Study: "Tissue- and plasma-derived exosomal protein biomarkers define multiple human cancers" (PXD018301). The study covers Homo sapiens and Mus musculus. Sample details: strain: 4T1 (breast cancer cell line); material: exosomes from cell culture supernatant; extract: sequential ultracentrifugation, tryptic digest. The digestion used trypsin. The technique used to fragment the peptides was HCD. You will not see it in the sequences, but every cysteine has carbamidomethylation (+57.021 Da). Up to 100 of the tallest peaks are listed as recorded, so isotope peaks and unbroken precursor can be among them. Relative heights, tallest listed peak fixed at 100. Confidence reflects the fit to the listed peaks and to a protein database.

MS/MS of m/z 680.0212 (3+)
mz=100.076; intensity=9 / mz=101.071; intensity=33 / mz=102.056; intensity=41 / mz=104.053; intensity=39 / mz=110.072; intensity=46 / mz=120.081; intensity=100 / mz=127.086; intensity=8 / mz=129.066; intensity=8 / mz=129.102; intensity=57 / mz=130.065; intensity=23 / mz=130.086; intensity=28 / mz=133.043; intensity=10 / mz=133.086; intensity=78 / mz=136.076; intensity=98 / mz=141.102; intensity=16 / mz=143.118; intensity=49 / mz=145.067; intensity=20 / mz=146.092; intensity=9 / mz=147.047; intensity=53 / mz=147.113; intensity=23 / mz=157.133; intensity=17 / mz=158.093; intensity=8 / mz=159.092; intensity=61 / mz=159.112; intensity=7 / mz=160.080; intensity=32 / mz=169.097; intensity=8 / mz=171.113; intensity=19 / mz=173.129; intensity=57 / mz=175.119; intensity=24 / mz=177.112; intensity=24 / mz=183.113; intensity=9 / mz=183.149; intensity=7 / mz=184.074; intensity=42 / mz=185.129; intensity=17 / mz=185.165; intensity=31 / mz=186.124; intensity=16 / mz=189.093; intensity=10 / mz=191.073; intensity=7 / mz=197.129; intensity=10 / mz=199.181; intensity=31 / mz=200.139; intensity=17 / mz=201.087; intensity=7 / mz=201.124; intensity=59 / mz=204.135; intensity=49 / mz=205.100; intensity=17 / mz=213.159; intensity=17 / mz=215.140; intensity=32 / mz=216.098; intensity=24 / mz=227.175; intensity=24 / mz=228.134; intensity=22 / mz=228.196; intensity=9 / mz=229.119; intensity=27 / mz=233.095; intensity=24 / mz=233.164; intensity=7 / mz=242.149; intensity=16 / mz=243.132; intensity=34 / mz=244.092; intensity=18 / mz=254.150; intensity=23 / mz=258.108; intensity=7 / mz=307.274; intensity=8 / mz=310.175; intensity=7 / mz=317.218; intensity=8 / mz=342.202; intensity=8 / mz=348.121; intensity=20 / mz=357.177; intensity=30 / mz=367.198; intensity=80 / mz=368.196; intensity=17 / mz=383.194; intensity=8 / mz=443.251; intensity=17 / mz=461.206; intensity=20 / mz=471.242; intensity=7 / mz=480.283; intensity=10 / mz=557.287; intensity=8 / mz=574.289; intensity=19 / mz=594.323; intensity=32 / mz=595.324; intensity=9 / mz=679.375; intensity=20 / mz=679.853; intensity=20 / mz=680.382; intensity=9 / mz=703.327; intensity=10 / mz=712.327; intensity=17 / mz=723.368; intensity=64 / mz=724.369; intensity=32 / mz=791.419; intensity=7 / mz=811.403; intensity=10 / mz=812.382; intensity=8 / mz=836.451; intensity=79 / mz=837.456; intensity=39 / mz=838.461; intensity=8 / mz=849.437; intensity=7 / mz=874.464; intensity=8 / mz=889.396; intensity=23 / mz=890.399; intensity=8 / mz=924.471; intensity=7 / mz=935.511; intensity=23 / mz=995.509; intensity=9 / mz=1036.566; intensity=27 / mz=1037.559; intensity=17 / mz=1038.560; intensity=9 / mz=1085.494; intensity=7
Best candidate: unknown